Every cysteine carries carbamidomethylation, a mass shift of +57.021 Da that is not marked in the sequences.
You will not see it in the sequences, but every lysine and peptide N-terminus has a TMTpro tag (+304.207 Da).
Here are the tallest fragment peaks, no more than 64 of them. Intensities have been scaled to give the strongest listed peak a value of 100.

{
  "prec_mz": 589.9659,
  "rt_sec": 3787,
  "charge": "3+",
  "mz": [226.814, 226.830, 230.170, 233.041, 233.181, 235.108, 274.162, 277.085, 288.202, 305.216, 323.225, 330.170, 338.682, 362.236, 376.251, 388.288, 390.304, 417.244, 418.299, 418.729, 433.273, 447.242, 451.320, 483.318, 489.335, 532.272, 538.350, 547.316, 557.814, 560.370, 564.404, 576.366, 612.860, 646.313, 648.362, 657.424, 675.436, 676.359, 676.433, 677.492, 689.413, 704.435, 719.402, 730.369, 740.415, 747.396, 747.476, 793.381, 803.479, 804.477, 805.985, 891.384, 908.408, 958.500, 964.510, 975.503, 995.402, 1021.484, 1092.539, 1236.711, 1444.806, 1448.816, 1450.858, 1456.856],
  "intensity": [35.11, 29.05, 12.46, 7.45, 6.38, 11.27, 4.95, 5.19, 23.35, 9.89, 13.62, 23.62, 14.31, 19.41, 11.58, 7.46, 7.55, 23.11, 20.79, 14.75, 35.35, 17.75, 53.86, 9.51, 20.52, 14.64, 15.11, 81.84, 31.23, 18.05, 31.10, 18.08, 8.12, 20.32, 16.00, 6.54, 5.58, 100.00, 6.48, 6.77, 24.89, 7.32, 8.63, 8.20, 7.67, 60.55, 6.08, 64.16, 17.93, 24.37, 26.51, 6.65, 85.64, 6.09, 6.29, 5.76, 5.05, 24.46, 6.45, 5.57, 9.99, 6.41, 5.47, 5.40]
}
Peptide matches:
* GANEAIDFNDELR (firm)
PTMs: only the fixed ones
Calculated mass: 1766.8760 Da
Bond coverage: 11 of 12
Neutral mass: 1766.876 Da
Fragment annotation:
288.20,y2
305.22,whole tag
362.24,b1
417.24,y3
433.27,b2
532.27,y4
547.32,b3
646.31,y5
648.36,a4
676.36,b4
719.40,a5
730.37,b5-NH3
747.40,b5
793.38,y6
891.38,y7-NH3
908.41,y7
975.50,b7
1021.48,y8
1092.54,y9

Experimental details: Digestion of the proteins employed trypsin. Run on Orbitrap Fusion Lumos.